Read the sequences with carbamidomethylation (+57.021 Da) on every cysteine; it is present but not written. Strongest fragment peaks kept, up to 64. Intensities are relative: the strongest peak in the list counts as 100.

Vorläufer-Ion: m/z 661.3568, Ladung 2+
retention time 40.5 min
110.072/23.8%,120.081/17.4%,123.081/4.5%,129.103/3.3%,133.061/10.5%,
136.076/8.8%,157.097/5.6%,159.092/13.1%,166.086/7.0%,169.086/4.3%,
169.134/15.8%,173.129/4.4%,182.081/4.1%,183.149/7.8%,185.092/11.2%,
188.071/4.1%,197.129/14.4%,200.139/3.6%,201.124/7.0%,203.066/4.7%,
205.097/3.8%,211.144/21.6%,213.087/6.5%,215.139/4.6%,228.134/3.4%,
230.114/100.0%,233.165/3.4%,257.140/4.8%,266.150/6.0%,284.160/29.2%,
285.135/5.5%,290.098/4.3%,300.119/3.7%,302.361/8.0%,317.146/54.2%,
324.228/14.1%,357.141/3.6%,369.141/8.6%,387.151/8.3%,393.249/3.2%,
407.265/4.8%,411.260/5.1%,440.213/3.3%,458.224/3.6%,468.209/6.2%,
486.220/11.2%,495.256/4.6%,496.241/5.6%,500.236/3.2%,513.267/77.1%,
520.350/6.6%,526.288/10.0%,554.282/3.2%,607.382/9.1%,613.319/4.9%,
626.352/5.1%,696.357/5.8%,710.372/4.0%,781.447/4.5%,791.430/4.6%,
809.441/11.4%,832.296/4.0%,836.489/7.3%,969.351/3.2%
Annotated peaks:
m/z 133.06: y1
m/z 230.11: y2
m/z 317.15: y3
m/z 513.27: y5
m/z 626.35: y6
m/z 836.49: y8
m/z 203.07: b2
m/z 290.10: b3
m/z 387.15: b4
m/z 486.22: b5
m/z 696.36: b7
m/z 809.44: b8
m/z 213.09: y2-NH3
m/z 300.12: y3-NH3
m/z 495.26: y5-H2O
m/z 496.24: y5-NH3
m/z 369.14: b4-H2O
m/z 468.21: b5-H2O
m/z 791.43: b8-H2O
m/z 458.22: a5
m/z 781.45: a8
m/z 157.10: SP-CO internal
m/z 169.13: PV-CO internal
m/z 183.15: PL-CO internal
m/z 185.09: SP internal
m/z 197.13: PV internal
m/z 211.14: PL internal
m/z 266.15: SPV-H2O internal
m/z 284.16: SPV internal
m/z 324.23: PLI internal
m/z 407.27: PVPL internal
m/z 520.35: PVPLI internal
m/z 607.38: PLIPVS internal
Putative peptide: SDSPVPLIPVSPN, probability 99%
Chemical formula: C59H96N14O20
Theoretical neutral mass: 1320.6925 Da
Matched intensity: 73%
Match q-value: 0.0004
Observed mass: 1320.699 Da
Order taken from the database: S1-D2, P6-L7, P9-V10

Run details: Taxonomy: Legionella pneumophila. Cleavage enzyme: trypsin. Spectra from Q Exactive, fragmentation method HCD.